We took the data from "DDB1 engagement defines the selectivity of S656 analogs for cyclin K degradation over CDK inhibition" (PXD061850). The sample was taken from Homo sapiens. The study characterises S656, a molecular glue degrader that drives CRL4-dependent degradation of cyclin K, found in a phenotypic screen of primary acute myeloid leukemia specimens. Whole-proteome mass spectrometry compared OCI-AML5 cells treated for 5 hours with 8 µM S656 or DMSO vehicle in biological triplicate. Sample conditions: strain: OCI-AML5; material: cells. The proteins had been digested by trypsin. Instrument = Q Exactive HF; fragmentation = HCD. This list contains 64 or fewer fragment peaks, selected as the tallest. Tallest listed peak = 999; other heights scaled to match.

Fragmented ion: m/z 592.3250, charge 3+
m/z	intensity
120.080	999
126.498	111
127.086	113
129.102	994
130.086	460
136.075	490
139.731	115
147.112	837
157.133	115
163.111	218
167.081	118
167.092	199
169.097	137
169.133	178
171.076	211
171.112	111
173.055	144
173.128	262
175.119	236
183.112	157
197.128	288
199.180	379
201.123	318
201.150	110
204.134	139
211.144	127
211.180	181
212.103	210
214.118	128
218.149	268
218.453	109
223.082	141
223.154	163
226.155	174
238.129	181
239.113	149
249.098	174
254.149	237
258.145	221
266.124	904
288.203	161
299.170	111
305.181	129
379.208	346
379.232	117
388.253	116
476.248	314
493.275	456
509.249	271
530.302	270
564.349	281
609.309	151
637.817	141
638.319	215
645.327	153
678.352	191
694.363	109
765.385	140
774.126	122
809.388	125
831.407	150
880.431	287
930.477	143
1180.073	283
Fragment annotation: [(147.11, "y1"), (218.15, "y2"), (388.25, "y4"), (266.12, "b2"), (379.21, "b3"), (678.35, "b6"), (809.39, "b7"), (880.43, "b8"), (509.25, "b9++"), (609.31, "b11++"), (637.82, "b12++"), (694.36, "b13++"), (129.10, "y1-H2O"), (130.09, "y1-NH3"), (201.12, "y2-NH3"), (238.13, "a2"), (258.15, "int(ISG)"), (638.32, "b12++ M+1")]
ID: AH[Carbamidomethyl]LLADMAHISGLVAAK, tentative; else [Carbamidomethyl]-AHLLADMAHISGLVAAK, speculative
Localization is not certain.